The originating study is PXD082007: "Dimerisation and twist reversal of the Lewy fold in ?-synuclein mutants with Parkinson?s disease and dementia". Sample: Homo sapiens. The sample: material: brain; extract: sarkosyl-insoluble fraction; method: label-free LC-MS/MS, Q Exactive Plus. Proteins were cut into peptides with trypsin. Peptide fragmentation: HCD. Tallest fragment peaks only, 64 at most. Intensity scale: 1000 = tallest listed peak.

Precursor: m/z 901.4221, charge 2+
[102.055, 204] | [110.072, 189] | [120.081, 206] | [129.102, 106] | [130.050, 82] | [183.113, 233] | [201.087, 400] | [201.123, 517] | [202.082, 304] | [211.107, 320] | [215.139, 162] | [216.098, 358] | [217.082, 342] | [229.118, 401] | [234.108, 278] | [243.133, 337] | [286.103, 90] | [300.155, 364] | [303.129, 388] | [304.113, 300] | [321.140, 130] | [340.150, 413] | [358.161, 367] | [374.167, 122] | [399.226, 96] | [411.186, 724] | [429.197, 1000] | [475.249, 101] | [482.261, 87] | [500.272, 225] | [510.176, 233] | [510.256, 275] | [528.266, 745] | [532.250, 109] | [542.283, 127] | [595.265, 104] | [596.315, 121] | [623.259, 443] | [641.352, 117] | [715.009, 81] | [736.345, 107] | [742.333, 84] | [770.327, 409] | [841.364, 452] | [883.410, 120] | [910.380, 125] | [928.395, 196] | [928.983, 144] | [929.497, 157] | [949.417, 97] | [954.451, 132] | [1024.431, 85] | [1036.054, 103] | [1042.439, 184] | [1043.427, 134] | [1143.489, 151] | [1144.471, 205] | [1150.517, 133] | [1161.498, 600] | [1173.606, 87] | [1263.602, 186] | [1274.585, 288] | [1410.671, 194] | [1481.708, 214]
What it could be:
1. EVEAVIPDHC[Carbamidomethyl]IFASNT, probability 99%
Theoretical neutral mass: 1800.8352 Da | Precursor error: -3.1 ppm | Share of listed intensity explained: 76% | Cleavages seen: 11 of 15 | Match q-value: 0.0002 | Protein: Trifunctional enzyme subunit alpha, mitochondrial (HADHA, P40939) | Position in protein: 461-476 | Peptide ends: one end was not made by the enzyme | Order taken from the database: E1-V2, P7-D8, H9-C10, N15-T16
Annotated peaks:
[102.055, 204] = a1 | [110.072, 189] = immonium H | [120.081, 206] = immonium F | [129.102, 106] = none | [130.050, 82] = none | [183.113, 233] = none | [201.087, 400] = internal EA | [201.123, 517] = a2 | [202.082, 304] = internal SN | [211.107, 320] = b2-H2O | [215.139, 162] = none | [216.098, 358] = y2-H2O | [217.082, 342] = y2-NH3 | [229.118, 401] = b2 | [234.108, 278] = y2 | [243.133, 337] = none | [286.103, 90] = none | [300.155, 364] = internal VEA | [303.129, 388] = y3-H2O | [304.113, 300] = y3-NH3 | [321.140, 130] = y3 | [340.150, 413] = b3-H2O | [358.161, 367] = b3 | [374.167, 122] = y4-H2O | [399.226, 96] = internal VEAV | [411.186, 724] = b4-H2O | [429.197, 1000] = b4 | [475.249, 101] = none | [482.261, 87] = none | [500.272, 225] = a5 | [510.176, 233] = internal PDHC[Carbamidomethyl] | [510.256, 275] = b5-H2O | [528.266, 745] = b5 | [532.250, 109] = none | [542.283, 127] = none | [595.265, 104] = none | [596.315, 121] = none | [623.259, 443] = internal PDHC[Carbamidomethyl]I | [641.352, 117] = b6 | [715.009, 81] = none | [736.345, 107] = none | [742.333, 84] = none | [770.327, 409] = internal PDHC[Carbamidomethyl]IF | [841.364, 452] = none | [883.410, 120] = none | [910.380, 125] = none | [928.395, 196] = none | [928.983, 144] = none | [929.497, 157] = none | [949.417, 97] = y8 | [954.451, 132] = none | [1024.431, 85] = none | [1036.054, 103] = none | [1042.439, 184] = none | [1043.427, 134] = none | [1143.489, 151] = y10-H2O | [1144.471, 205] = y10-NH3 | [1150.517, 133] = b10 | [1161.498, 600] = y10 | [1173.606, 87] = none | [1263.602, 186] = b11 | [1274.585, 288] = y11 | [1410.671, 194] = b12 | [1481.708, 214] = b13